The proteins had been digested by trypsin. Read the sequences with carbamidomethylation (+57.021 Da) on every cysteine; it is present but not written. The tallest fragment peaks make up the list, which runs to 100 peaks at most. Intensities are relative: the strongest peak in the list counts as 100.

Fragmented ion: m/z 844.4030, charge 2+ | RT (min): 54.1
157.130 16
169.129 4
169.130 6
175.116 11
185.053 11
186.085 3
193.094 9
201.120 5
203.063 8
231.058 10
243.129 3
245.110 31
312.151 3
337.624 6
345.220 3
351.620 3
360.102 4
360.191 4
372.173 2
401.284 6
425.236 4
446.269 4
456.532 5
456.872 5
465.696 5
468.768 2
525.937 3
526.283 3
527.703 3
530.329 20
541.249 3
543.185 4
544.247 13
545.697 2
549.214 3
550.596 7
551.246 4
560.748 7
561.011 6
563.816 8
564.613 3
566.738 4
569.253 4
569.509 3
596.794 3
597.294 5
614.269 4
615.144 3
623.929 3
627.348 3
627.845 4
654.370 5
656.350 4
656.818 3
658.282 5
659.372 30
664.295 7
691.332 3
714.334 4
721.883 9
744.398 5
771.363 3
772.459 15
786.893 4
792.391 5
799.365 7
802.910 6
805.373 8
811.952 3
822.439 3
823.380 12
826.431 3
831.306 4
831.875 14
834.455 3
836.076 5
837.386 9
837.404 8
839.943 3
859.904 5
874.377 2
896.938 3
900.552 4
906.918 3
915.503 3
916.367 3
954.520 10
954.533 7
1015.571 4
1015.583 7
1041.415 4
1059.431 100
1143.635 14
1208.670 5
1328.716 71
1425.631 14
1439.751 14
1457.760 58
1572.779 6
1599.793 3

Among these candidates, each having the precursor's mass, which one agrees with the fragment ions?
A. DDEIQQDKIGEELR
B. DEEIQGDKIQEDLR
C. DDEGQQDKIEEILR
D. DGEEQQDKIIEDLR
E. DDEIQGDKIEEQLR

Candidate C.

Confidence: 90%
Assigned peaks:
175.116  y(1)
203.063  a(2)
231.058  b(2)
360.102  b(3)
372.173  int. IEE
401.284  y(3)
530.329  y(4)
563.816  y(9)-17^2
627.348  y(10)-18^2
627.845  y(10)-17^2
656.350  y(11)-17^2
659.372  y(5)
772.459  y(6)
786.893  y(13)^2
900.552  y(7)
916.367  b(8)
1015.583  y(8)
1143.635  y(9)
1328.716  y(11)
1439.751  y(12)-18
1457.760  y(12)
1572.779  y(13)